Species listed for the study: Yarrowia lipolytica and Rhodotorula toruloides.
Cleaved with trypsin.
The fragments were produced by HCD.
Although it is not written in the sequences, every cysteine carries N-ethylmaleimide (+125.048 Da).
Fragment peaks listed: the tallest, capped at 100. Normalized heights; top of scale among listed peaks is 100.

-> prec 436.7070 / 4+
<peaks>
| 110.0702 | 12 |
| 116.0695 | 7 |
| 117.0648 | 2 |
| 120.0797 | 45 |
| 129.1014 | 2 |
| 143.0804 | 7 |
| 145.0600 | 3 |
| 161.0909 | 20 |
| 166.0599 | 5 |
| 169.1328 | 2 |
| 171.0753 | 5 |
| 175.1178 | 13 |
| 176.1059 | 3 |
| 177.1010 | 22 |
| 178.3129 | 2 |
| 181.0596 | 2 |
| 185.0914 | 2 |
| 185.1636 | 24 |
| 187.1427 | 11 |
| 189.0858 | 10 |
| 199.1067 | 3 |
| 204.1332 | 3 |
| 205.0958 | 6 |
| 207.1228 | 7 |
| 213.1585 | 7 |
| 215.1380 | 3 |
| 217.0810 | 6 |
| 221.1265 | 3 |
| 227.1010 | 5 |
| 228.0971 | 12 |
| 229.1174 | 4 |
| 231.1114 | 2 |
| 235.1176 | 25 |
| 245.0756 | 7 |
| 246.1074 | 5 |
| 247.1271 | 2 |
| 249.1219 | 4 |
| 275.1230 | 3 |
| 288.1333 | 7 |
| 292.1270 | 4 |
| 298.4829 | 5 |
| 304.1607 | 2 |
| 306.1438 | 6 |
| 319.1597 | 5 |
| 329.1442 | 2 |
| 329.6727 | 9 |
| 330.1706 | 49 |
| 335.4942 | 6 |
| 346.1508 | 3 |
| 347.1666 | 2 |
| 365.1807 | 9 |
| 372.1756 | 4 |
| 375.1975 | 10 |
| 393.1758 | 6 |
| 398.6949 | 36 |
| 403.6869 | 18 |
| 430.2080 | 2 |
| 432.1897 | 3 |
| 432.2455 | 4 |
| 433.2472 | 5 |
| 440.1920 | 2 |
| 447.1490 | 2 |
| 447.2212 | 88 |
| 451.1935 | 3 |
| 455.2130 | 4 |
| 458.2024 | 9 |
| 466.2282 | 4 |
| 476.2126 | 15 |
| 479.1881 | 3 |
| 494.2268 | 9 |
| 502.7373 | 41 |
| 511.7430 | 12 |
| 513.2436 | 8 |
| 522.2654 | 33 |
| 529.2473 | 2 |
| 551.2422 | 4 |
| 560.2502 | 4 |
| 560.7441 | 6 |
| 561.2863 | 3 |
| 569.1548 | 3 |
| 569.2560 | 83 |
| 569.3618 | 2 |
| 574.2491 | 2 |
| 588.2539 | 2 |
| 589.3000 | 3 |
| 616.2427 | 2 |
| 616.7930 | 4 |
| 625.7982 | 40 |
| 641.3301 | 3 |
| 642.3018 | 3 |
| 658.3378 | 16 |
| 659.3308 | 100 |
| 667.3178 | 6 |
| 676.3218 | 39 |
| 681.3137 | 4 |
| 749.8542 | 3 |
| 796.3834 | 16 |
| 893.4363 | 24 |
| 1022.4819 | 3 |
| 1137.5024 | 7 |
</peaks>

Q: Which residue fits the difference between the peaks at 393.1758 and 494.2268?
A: The interval measures 101.0510 and matches threonine (T), residue mass 101.0477.

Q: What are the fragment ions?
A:
175.1178,y1
304.1607,y2
375.1975,y3
522.2654,y4
659.3308,y5
796.3834,y6
398.6949,y6++
893.4363,y7
447.2212,y7++
298.4829,y7+++
1022.4819,y8
511.7430,y8++
1137.5024,y9
569.2560,y9++
625.7982,y10++
676.3218,y11++
749.8542,y12++
189.0858,b2
246.1074,b3
393.1758,b4
494.2268,b5
642.3018,y5-NH3
502.7373,y8-H2O++
560.2502,y9-H2O++
560.7441,y9-NH3++
616.7930,y10-H2O++
667.3178,y11-H2O++
171.0753,b2-H2O
228.0971,b3-H2O
476.2126,b5-H2O
589.3000,b6-H2O
161.0909,a2
365.1807,a4
466.2282,a5
117.0648,int. SG-CO
145.0600,int. SG
177.1010,int. GF-CO
187.1427,int. TL-CO
199.1067,int. EP-CO
205.0958,int. GF
207.1228,int. PH-CO
215.1380,int. TL
217.0810,int. DE-CO
221.1265,int. FT-CO
227.1010,int. EP
229.1174,int. LD
231.1114,int. FT-H2O
235.1176,int. PH
245.0756,int. DE
247.1271,int. HH-CO
249.1219,int. FT
275.1230,int. HH
288.1333,int. GFT-H2O
292.1270,int. SGF
306.1438,int. GFT
372.1756,int. PHH
455.2130,int. LDEP
479.1881,int. DEPH
110.0702,imm. H
120.0797,imm. F

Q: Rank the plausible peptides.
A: TSGFTLDEPHHFAER
Assignment confidence: 99%

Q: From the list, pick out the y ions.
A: y1, y2, y3, y4, y5, y6, y7, y8, y9, y10, y11 and y12.

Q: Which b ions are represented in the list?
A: b2, b3, b4 and b5.

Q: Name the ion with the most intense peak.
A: The peak at m/z 659.3308 is assigned to y5, which represents the last 5 residues (HFAER), charge 1+.

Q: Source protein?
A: Hsp90 protein-domain containing protein (AAT19DRAFT_11492, A0A2S9ZWY4, Rhodotorula toruloides), residues 740 to 754; it is shared, with other genes numbering 4.